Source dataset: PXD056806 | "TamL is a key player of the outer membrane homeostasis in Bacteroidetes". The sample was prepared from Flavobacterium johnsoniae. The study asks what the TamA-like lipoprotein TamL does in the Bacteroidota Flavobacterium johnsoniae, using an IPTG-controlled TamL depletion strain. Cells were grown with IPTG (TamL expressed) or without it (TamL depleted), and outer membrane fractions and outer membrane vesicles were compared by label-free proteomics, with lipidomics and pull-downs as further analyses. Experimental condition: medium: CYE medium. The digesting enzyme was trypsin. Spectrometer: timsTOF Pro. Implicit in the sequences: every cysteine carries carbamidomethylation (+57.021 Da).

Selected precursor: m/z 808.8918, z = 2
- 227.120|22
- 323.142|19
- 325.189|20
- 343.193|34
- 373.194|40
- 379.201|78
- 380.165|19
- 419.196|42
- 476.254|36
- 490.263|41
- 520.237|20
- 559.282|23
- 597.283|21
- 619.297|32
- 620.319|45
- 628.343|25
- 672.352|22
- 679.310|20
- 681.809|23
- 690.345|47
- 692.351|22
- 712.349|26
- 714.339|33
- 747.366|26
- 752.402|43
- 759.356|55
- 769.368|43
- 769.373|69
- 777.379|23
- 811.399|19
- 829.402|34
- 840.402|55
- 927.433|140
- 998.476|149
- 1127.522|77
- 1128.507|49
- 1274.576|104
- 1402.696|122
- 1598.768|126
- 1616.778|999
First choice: VDKFEASAGWFMTK
Probability: 0.99
Matched intensity: 73%; Bonds covered: 10 of 13; From protein: Porin (SAMN05444388_101124, A0A1M5FVJ1); Protein positions: 423-436; Cleavage: one end was not made by the enzyme; Residues the ladder does not order: W10-F11, M12-K14
Assignments:
- 227.120|22 = none
- 323.142|19 = none
- 325.189|20 = b3-H2O
- 343.193|34 = b3
- 373.194|40 = none
- 379.201|78 = y3
- 380.165|19 = internal FMT
- 419.196|42 = none
- 476.254|36 = none
- 490.263|41 = b4
- 520.237|20 = internal DKFE
- 559.282|23 = none
- 597.283|21 = none
- 619.297|32 = b5
- 620.319|45 = none
- 628.343|25 = none
- 672.352|22 = none
- 679.310|20 = none
- 681.809|23 = none
- 690.345|47 = b6
- 692.351|22 = none
- 712.349|26 = y5
- 714.339|33 = none
- 747.366|26 = none
- 752.402|43 = none
- 759.356|55 = y13++
- 769.368|43 = y6
- 769.373|69 = none
- 777.379|23 = b7
- 811.399|19 = none
- 829.402|34 = none
- 840.402|55 = y7
- 927.433|140 = y8
- 998.476|149 = y9
- 1127.522|77 = y10
- 1128.507|49 = none
- 1274.576|104 = y11
- 1402.696|122 = y12
- 1598.768|126 = none
- 1616.778|999 = precursor